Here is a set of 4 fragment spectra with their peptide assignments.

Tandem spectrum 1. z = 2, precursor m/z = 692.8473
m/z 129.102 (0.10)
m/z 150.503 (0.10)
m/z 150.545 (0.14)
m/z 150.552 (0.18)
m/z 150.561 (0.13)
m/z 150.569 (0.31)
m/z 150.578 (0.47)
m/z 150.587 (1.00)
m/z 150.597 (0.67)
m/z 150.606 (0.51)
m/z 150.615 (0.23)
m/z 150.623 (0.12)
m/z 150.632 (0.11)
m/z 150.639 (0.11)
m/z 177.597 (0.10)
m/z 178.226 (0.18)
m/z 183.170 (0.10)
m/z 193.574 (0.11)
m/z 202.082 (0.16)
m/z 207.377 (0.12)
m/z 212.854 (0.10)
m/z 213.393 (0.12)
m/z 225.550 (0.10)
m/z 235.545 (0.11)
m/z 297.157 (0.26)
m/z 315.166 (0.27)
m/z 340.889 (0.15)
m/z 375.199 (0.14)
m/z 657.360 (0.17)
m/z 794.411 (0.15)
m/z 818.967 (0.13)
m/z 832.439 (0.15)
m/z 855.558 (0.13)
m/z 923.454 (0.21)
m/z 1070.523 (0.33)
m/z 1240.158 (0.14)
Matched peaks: {"129.10": "y1-H2O", "202.08": "b2", "297.16": "b3-H2O", "315.17": "b3", "375.20": "y3", "794.41": "y6", "923.45": "y7", "1070.52": "y8"}
Leading candidate: NSLFEYQKNNK (high)
Share of listed intensity explained: 21%
Bond coverage: 5 of 10
Protein: Fibrinogen alpha chain (FGA, P02671)
Protein positions: 90-100

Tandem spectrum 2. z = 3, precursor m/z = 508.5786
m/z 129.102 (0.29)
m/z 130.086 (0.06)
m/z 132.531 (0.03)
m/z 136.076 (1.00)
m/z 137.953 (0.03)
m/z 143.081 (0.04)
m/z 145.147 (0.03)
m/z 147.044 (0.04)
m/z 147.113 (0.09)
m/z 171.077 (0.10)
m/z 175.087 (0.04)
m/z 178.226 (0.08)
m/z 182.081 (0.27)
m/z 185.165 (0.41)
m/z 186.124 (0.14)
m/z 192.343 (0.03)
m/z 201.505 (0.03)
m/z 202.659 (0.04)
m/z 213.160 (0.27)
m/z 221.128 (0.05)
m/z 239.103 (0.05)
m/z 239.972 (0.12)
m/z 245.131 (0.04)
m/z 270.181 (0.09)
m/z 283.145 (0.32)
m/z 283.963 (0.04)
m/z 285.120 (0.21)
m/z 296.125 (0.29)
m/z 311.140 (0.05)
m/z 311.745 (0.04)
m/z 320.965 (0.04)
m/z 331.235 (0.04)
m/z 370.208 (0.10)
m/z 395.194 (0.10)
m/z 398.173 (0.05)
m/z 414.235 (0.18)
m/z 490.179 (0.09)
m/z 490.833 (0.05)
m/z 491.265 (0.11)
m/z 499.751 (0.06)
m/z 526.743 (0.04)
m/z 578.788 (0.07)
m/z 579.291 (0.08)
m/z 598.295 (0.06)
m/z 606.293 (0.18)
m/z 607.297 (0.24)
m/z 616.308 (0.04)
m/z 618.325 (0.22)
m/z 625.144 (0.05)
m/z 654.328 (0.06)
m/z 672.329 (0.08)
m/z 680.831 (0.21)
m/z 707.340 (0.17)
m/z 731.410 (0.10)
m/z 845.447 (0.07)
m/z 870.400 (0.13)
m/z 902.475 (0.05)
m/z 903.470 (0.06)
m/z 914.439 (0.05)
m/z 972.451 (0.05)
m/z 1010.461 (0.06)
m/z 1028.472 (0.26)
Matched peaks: {"129.10": "y1-H2O", "130.09": "y1-NH3", "136.08": "immonium Y", "147.11": "y1", "186.12": "internal GK", "283.15": "a2", "311.14": "b2", "331.24": "y3", "491.27": "y4", "578.79": "y10^2", "579.29": "y10^2 13C", "598.30": "y11-H2O^2", "606.29": "y5", "607.30": "y11^2", "654.33": "b6", "680.83": "y12^2", "707.34": "y6", "870.40": "y7", "1010.46": "y9-H2O", "1028.47": "y9"}
Leading candidate: YFGKGTYTDC(cam)AIK (high)
Share of listed intensity explained: 48%
Bond coverage: 10 of 12
Protein: Collagen alpha-1(VI) chain (COL6A1, P12109)
Protein positions: 122-134

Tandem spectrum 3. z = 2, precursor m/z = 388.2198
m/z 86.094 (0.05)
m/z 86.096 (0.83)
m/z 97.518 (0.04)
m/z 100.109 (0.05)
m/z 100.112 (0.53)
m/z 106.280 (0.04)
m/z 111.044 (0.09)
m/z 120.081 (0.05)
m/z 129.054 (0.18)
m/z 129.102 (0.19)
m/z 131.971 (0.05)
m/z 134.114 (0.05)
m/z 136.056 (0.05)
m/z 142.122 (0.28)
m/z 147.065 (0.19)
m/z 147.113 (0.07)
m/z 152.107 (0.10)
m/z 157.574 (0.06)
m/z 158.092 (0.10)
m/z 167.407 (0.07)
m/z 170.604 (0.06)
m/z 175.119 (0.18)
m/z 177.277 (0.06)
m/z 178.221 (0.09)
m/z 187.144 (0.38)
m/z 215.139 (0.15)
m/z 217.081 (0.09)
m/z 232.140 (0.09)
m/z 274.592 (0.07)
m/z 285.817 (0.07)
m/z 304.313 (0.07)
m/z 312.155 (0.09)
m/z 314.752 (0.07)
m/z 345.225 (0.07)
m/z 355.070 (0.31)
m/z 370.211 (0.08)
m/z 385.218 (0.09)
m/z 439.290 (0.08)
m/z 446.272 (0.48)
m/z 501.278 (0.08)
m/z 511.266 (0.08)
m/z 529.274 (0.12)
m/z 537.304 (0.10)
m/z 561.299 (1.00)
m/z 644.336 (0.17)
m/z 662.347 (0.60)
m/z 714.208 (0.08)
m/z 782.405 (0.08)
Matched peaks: {"86.10": "immonium L/I", "158.09": "y1-NH3", "175.12": "y1", "187.14": "a2", "215.14": "b2", "217.08": "internal TD", "232.14": "y2", "312.16": "b3-H2O", "345.23": "y3", "446.27": "y4", "561.30": "y5", "644.34": "y6-H2O", "662.35": "y6"}
Leading candidate: LTDTLGR (high)
Share of listed intensity explained: 53%
Bond coverage: 6 of 6
Protein: Cystathionine beta-synthase (CBS, P35520)
Protein positions: 492-498

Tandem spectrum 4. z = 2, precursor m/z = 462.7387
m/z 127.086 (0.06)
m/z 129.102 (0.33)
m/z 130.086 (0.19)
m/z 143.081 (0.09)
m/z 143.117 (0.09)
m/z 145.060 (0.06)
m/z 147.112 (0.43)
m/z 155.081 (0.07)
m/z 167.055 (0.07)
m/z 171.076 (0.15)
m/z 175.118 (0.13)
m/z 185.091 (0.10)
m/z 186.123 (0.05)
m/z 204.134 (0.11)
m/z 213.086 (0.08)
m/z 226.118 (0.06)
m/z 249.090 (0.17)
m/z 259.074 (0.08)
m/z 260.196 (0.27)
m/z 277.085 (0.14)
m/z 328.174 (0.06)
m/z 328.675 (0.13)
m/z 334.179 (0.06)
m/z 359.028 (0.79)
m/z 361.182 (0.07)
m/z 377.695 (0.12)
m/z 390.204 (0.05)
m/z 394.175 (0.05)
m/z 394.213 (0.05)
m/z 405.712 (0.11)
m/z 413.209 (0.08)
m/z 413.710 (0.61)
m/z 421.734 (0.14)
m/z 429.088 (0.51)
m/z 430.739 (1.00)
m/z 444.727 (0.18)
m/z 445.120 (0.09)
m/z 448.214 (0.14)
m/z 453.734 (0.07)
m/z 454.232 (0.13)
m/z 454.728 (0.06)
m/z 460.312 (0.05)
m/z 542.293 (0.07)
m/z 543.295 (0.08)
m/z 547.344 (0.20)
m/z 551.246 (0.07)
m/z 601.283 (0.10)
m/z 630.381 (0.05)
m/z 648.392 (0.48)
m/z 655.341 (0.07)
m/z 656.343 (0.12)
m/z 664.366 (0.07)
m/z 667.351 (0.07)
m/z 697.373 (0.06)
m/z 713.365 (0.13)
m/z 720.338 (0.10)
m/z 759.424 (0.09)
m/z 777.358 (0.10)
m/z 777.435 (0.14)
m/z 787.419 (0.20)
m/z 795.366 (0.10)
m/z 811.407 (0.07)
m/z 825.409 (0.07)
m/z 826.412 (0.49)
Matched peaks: {"129.10": "y1-H2O", "130.09": "y1-NH3", "147.11": "y1", "213.09": "b2-CH4SO", "249.09": "a2", "259.07": "b2-H2O", "260.20": "y2", "277.09": "b2", "430.74": "prec-CH4SO^2", "453.73": "prec-H2O^2", "460.31": "y4", "547.34": "y5", "601.28": "b6-CH4SO", "630.38": "y6-H2O", "648.39": "y6", "759.42": "y7-H2O", "777.44": "y7"}
Leading candidate: M(ox)ETSTVLK (fairly high)
Share of listed intensity explained: 38%
Bond coverage: 6 of 7
Protein: Collagen alpha-1(XII) chain (COL12A1, Q99715)
Protein positions: 1435-1442

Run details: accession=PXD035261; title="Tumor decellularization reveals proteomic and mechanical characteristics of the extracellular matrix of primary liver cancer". This one is from Homo sapiens. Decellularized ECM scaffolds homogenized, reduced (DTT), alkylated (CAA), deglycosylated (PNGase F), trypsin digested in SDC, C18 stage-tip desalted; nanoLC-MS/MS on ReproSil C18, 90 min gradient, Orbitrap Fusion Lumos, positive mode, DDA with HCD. Peptides were generated by digestion with trypsin. The spectra come from Orbitrap Fusion Lumos, and fragmentation was by HCD.